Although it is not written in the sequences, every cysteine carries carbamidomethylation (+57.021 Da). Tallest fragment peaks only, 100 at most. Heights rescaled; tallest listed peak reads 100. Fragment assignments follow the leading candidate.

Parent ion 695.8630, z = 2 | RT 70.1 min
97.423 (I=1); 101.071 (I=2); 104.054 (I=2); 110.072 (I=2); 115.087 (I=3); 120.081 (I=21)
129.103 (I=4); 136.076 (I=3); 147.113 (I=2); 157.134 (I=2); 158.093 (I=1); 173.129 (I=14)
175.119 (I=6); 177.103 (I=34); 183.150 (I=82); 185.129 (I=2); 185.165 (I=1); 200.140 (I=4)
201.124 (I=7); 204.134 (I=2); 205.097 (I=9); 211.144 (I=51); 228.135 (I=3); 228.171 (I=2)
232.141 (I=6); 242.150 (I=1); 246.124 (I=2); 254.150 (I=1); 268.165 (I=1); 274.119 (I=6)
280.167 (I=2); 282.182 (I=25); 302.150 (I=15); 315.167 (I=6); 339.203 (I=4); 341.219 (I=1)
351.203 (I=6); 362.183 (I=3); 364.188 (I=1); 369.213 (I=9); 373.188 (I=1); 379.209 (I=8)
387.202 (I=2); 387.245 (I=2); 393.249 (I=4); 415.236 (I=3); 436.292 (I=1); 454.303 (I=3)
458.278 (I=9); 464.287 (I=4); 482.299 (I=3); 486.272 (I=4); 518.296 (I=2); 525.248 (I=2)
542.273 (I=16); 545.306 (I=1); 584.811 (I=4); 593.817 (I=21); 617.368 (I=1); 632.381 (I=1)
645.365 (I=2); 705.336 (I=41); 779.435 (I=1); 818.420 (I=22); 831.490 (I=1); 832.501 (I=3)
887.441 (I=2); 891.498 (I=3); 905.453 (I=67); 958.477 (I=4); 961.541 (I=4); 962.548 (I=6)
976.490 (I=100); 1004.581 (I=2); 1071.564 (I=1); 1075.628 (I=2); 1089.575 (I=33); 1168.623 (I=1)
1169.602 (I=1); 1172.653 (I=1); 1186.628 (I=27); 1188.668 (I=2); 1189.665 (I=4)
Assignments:
immonium F: 120.081
immonium Y: 136.076
internal-LA-CO: 157.134
y1-NH3: 158.093
internal-SL-CO: 173.129
y1: 175.119
a2: 177.103
internal-PL-CO: 183.150
internal-LA: 185.129
internal-SL: 201.124
b2: 205.097
internal-PL: 211.144
y2: 232.141
internal-PLA: 282.182
b3: 302.150
y3-NH3: 362.183
internal-SLY: 364.188
internal-PLAS: 369.213
y3: 379.209
a4: 387.245
b4: 415.236
a5: 458.278
internal-PLASL: 482.299
b5: 486.272
y4-NH3: 525.248
y4: 542.273
y10-H2O 2+: 584.811
y10 2+: 593.817
internal-PLASLY: 645.365
y5: 705.336
y6: 818.420
y7-H2O: 887.441
y7: 905.453
y8-H2O: 958.477
y8: 976.490
y9-H2O: 1071.564
y9: 1089.575
y10-H2O: 1168.623
y10-NH3: 1169.602
y10: 1186.628
Rank 1: GFPLASLYYFGR (prob. 0.99)
Monoisotopic mass: 1389.7081 Da | Mass error: +2.4 ppm | Backbone bonds with an ion: 10 of 11 | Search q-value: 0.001 | Residues whose order the peaks leave open: G1-F2

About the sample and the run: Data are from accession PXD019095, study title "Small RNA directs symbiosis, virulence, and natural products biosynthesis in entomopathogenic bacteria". Species: Photorhabdus laumondii. Proteins were proteolysed with trypsin. Tandem mass spectra were obtained on Q Exactive.